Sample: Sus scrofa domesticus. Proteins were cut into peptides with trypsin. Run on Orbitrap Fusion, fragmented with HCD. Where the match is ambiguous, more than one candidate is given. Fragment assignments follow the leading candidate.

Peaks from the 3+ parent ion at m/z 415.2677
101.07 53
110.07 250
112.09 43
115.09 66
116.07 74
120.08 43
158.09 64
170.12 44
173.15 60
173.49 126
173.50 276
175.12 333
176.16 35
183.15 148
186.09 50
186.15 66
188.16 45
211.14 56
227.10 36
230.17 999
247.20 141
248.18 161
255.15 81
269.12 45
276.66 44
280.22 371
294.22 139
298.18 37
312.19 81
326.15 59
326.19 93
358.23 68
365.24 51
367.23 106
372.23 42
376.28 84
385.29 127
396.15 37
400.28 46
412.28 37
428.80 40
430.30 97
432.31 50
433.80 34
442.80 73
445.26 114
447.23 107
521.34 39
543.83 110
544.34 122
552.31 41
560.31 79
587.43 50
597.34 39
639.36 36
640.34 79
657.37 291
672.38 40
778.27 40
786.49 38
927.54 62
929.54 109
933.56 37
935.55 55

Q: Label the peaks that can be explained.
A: 175.12 -> y1 +R, 447.23 -> y4 +SGQ, 560.31 -> y5 +L, 657.37 -> y6 +P, 587.43 -> b1 +(tmt)-K(tmt), 294.22 -> b1(2+), 442.80 -> b4(2+) +PLS, 158.09 -> y1-NH3, 639.36 -> y6-H2O, 640.34 -> y6-NH3, 433.80 -> b4-H2O(2+), 101.07 -> imm Q, 112.09 -> imm R-NH3, 230.17 -> whole tag

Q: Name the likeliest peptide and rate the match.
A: (tmt)-K(tmt)PLSGQR
Probability: 99%
Other possibilities: none close

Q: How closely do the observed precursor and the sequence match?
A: By calculation the m/z is 415.2677, which means an error of -0.1 ppm.

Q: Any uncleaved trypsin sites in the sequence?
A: No missed sites.

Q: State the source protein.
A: Four and a half LIM domains 2 (A0A8D0JZQ8), residues 247 to 253 (not unique: other genes encoding it, 6).

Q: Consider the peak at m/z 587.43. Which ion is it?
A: Assignment for m/z 587.43: b1, i.e. the first residue (K), charge 1+.